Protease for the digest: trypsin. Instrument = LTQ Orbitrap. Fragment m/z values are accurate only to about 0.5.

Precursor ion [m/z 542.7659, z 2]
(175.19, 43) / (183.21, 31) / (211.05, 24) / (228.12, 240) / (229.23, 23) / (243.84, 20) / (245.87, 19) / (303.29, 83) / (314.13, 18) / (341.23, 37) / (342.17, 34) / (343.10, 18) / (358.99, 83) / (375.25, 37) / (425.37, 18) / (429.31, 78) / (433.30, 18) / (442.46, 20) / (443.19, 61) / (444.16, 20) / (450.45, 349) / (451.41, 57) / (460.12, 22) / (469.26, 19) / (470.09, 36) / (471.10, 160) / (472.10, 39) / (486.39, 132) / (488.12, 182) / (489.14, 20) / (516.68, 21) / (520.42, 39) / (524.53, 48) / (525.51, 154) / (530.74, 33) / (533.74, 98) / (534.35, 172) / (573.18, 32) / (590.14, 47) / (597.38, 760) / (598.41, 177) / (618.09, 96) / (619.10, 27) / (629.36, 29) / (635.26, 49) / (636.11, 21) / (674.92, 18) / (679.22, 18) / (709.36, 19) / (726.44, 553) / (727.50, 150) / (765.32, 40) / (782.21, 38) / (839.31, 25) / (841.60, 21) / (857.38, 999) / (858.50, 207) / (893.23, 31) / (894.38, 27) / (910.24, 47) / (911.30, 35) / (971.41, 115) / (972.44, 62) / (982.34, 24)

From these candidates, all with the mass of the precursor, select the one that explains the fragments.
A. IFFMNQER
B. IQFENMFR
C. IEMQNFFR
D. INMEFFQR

D (INMEFFQR). A count of matched b and y ions gives 4 for A, 4 for B, 5 for C and 15 for D.

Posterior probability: 0.99
Peak identities: 175.19 y(1), 211.05 b(2)-NH3, 228.12 b(2), 303.29 y(2), 341.23 b(3)-H2O, 358.99 b(3), 429.31 y(6) 2+, 450.45 y(3), 451.41 y(3) isotope, 470.09 b(4)-H2O, 471.10 b(4)-NH3, 472.10 b(4)-NH3 isotope, 486.39 y(7) 2+, 488.12 b(4), 489.14 b(4) isotope, 533.74 p-H2O 2+, 597.38 y(4), 598.41 y(4) isotope, 618.09 b(5)-NH3, 619.10 b(5)-NH3 isotope, 635.26 b(5), 636.11 b(5) isotope, 726.44 y(5), 727.50 y(5) isotope, 765.32 b(6)-NH3, 782.21 b(6), 839.31 y(6)-H2O, 857.38 y(6), 858.50 y(6) isotope, 893.23 b(7)-NH3, 910.24 b(7), 911.30 b(7) isotope, 971.41 y(7), 972.44 y(7) isotope